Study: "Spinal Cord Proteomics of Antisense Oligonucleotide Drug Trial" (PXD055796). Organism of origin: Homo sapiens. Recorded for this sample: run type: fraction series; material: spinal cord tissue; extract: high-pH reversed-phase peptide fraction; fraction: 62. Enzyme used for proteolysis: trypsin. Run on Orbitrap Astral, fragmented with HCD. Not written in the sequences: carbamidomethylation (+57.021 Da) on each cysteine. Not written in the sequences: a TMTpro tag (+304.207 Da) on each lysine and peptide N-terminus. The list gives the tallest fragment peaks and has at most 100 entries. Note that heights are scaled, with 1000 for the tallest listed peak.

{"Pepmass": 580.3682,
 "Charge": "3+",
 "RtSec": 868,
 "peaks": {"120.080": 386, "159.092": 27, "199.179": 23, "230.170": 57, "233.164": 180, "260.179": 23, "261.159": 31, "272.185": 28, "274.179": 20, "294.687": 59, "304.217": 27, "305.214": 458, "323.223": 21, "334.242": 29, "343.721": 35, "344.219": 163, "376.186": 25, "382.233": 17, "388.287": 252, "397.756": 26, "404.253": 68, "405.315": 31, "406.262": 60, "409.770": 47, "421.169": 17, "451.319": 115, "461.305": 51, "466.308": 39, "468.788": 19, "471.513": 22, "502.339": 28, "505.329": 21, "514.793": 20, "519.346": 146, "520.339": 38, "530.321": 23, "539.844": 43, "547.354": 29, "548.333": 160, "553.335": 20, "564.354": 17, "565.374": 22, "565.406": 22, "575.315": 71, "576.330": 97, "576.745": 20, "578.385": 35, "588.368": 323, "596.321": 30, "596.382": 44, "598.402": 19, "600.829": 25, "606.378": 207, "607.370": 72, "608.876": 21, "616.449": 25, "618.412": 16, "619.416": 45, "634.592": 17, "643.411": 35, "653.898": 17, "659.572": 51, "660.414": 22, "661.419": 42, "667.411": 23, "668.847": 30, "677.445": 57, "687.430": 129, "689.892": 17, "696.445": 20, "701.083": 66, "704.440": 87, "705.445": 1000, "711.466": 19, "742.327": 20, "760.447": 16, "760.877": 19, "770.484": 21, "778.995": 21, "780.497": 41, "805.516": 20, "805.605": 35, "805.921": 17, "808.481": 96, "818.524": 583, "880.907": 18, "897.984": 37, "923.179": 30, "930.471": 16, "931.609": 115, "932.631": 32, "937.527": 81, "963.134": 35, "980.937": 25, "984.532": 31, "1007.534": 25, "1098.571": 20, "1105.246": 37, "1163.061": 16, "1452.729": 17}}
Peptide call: TISVILFLN(-nh3)K
Estimated confidence: 75%
Other possibilities: none
Observed mass: 1738.083 Da
Annotation: b4 (705.45), b5 (818.52), tag ion (305.21), imm. F (120.08), b3-H2O (588.37), b3 (606.38), internal-LF-CO (233.16), y2 (548.33), b2 (519.35), b4-H2O (687.43), y1 (451.32), b6 (931.61), y4 (808.48), b1 (406.26), y3 (661.42), a3 (578.39), y3-H2O (643.41), internal-LF (261.16), y2-H2O (530.32), y9(2+) (667.41)